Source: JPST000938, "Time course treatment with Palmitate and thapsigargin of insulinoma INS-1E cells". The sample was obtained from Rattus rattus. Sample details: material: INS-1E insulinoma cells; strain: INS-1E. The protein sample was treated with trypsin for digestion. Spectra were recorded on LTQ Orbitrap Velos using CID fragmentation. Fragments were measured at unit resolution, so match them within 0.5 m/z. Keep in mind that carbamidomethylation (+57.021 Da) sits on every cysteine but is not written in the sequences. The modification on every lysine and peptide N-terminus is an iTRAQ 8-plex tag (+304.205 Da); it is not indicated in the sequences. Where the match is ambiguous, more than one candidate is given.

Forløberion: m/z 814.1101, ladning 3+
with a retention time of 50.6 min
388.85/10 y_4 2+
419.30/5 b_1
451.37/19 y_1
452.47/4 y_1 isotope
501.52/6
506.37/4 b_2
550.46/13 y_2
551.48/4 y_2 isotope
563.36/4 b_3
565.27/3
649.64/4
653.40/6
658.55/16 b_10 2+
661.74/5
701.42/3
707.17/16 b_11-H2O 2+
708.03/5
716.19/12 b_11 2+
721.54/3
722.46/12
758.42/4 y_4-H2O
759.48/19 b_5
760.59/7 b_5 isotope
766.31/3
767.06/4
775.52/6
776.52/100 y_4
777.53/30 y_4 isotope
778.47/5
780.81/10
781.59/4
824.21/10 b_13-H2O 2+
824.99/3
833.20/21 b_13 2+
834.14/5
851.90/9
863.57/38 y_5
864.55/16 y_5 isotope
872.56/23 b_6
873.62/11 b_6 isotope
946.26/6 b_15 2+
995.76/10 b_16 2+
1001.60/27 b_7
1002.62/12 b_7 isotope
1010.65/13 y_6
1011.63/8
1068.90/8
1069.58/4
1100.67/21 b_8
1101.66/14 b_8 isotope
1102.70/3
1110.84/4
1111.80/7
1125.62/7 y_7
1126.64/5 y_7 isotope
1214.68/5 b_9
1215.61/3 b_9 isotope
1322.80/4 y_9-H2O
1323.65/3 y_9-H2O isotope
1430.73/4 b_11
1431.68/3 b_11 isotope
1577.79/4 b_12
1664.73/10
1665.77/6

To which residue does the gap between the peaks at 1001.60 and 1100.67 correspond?
The two peaks differ by 99.07; this matches valine (V), residue mass 99.07.

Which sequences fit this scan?
NSGPVLEVNTDFSPEVK
Match confidence: 99%
Competing matches: none found